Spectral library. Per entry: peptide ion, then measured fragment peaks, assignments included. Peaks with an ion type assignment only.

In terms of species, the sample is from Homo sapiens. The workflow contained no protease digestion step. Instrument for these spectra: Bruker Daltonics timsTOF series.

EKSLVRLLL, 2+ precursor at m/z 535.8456
(240.131, 4) "b(2)-H2O"
(327.159, 2) "b(3)-H2O"
(345.173, 2) "b(3)"
(357.210, 1) "b(6)++"
(514.366, 10) "y(4)"
(613.435, 20) "y(5)"
(695.414, 8) "b(6)-H2O"
(713.425, 2) "b(6)"
(726.520, 23) "y(6)"
(795.535, 5) "y(7)-H2O"
(808.497, 10) "b(7)-H2O"
(813.551, 100) "y(7)"
(826.509, 3) "b(7)"
(911.598, 7) "a(8)"
(921.581, 6) "b(8)-H2O"
(924.620, 2) "y(8)-NH3"
(939.595, 5) "b(8)"
(941.640, 10) "y(8)"
(1070.684, 16) "precursor"
ID confidence: 0.99

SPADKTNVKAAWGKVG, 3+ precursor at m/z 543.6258
(360.222, 2) "y(4)"
(371.150, 3) "b(4)"
(372.195, 4) "internal WGK"
(443.238, 3) "internal AWGK"
(471.252, 5) "b(9)++"
(499.250, 4) "b(5)"
(513.269, 4) "internal PADKT"
(537.958, 3) "precursor-NH3+++"
(546.296, 7) "y(5)"
(617.335, 6) "y(6)"
(688.374, 21) "y(7)"
(714.339, 7) "b(7)"
(771.408, 3) "y(15)++"
(785.402, 4) "a(8)"
(813.402, 14) "b(8)"
(816.462, 11) "y(8)"
(994.524, 4) "b(10)-H2O"
(1012.534, 5) "b(10)"
(1252.625, 2) "b(12)-NH3"
(1326.660, 16) "b(13)"
(1373.742, 4) "y(13)"
(1436.760, 4) "b(14)-H2O"
(1444.782, 29) "y(14)"
(1454.766, 32) "b(14)"
(1541.823, 27) "y(15)"
(1553.833, 21) "b(15)"
(1628.866, 100) "precursor"
ID confidence: 0.99

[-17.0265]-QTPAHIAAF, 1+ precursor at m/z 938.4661
(353.176, 2) "a(4)"
(381.176, 2) "b(4)"
(419.233, 2) "internal PAHI"
(490.239, 32) "a(5)"
(500.219, 4) "b(5)-H2O"
(518.229, 100) "b(5)"
(558.297, 12) "y(5)"
(561.306, 5) "internal PAHIAA"
(603.320, 25) "a(6)"
(613.307, 2) "b(6)-H2O"
(631.316, 84) "b(6)"
(684.339, 3) "b(7)-H2O"
(702.351, 81) "b(7)"
(726.391, 18) "y(7)"
(745.390, 7) "a(8)"
(755.375, 3) "b(8)-H2O"
(773.391, 45) "b(8)"
(920.455, 3) "precursor-H2O"
ID confidence: 0.99

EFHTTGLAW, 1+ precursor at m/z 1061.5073
(277.112, 21) "b(2)"
(414.172, 24) "b(3)"
(497.221, 18) "b(4)-H2O"
(515.228, 26) "b(4)"
(616.271, 16) "b(5)"
(648.316, 27) "y(6)"
(655.273, 13) "b(6)-H2O"
(673.287, 31) "b(6)"
(758.380, 17) "a(7)"
(768.365, 30) "b(7)-H2O"
(785.389, 17) "y(7)"
(786.372, 75) "b(7)"
(839.401, 17) "b(8)-H2O"
(857.410, 100) "b(8)"
(1043.487, 73) "precursor-H2O"
ID confidence: 0.99